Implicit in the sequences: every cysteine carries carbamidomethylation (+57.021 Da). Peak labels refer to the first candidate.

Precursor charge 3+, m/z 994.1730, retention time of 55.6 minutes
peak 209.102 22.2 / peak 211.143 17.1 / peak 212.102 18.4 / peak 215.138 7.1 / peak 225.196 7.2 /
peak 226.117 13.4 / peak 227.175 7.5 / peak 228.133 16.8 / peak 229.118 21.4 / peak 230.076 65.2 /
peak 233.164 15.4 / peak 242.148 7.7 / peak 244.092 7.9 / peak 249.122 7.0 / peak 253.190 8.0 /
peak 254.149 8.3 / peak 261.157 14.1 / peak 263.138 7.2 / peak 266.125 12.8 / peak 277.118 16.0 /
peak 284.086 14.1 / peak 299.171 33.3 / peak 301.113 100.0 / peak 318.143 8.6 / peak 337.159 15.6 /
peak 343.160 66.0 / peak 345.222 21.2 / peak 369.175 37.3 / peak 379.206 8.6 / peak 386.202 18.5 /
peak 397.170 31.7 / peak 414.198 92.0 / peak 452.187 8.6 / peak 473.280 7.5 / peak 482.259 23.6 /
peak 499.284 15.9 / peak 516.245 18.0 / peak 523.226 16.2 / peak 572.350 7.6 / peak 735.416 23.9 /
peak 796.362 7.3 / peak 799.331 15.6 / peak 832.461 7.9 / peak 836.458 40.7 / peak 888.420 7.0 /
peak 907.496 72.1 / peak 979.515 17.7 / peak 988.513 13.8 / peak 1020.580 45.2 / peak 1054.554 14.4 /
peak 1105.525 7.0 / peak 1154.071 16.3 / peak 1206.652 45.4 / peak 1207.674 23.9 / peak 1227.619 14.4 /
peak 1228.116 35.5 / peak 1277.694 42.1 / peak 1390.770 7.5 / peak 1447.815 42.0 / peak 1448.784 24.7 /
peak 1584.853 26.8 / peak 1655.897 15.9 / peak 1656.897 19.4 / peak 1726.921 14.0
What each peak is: 345.222 is y3 +GLR, 473.280 is y4 +Q, 572.350 is y5 +V, 735.416 is y6 +Y, 836.458 is y7 +T, 907.496 is y8 +A, 1020.580 is y9 +L, 1206.652 is y10 +W, 1277.694 is y11 +A, 1390.770 is y12 +L, 1447.815 is y13 +G, 1584.853 is y14 +H, 1655.897 is y15 +A, 1726.921 is y16 +A, 1154.071 is y21(2+), 1227.619 is y22(2+) +F, 299.171 is b3 +IAN, 414.198 is b4 +D, 397.170 is b4-NH3, 386.202 is a4, 209.102 is int. HA, 228.133 is int. VQ, 229.118 is int. DL, 230.076 is int. ND, 233.164 is int. LF-CO, 242.148 is int. GLA, 244.092 is int. DQ, 249.122 is int. FE-CO, 261.157 is int. LF, 263.138 is int. YV, 266.125 is int. QH, 277.118 is int. FE, 301.113 is int. AND, 337.159 is int. QHA, 343.160 is int. NDL, 379.206 is int. AHGL, 452.187 is int. ADQH, 1228.116 is y22(2+)+i, 1656.897 is y15+i
Match: IANDLFEADQHAAHGLAWLATYVQGLR
Assignment confidence: high, 99%
Alternatives: n/a
Chemical formula: C135H202N38O39
Calculated mass: 2979.4991 Da
Error: -0.7 ppm
Cleavages seen: 18 of 26
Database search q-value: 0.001

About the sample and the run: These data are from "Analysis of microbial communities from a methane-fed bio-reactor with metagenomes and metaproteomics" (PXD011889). Sample conditions: organism: bioreactor microbial community (Methylocystis, Pseudoxanthomonas, Meiothermus); treatment: methane with selenate as electron acceptor. Digestion was done with trypsin. Measured on Q Exactive Plus (HCD).